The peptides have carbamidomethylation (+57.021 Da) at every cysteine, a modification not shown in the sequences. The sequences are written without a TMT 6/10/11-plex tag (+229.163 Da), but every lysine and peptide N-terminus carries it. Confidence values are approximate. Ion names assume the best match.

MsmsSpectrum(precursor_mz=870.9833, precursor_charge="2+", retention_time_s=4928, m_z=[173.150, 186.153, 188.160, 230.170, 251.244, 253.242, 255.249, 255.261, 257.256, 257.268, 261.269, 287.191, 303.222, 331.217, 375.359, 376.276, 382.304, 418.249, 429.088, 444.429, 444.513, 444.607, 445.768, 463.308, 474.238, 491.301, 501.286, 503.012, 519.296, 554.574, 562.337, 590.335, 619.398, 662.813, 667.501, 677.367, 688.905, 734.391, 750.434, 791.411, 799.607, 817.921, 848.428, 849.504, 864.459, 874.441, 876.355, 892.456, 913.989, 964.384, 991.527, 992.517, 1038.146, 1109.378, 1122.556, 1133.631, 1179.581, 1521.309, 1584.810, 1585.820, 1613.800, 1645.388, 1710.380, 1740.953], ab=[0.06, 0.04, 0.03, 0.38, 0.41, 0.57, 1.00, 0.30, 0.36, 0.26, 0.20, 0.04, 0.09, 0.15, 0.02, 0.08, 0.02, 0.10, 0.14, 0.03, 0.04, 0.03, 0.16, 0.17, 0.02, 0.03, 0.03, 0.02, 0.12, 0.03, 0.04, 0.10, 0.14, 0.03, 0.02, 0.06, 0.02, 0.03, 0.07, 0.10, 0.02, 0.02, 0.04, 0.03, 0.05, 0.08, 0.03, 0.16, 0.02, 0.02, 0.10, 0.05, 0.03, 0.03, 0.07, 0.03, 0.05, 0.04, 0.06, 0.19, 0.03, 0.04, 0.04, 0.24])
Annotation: y1 +K = 376.276, y2 +S = 463.308, y4 +GV = 619.398, y5 +M = 750.434, y6 +V = 849.504, b1 +T = 331.217, b2 +S = 418.249, b3 +T = 519.296, b4 +A = 590.335, b5 +S = 677.367, b6 +G = 734.391, b7 +G = 791.411, b8 +T = 892.456, b9 +V = 991.527, b10 +M = 1122.556, b11 +G = 1179.581, y10-H2O = 1133.631, b3-H2O = 501.286, b8-H2O = 874.441, a1 = 303.222, a3 = 491.301, a4 = 562.337, a8 = 864.459, p = 1740.953, intact tag = 230.170
Leading candidate: TSTASGGTVMGVSK 99%
Elemental formula: C67[13C]8H131N17[15N]2O25S
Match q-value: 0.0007
Specificity: one end was not made by the enzyme

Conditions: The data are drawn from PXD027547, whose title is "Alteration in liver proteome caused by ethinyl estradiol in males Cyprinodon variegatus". Taxon: Cyprinodon variegatus. Proteins were proteolysed with trypsin. Spectra from LTQ Orbitrap Elite.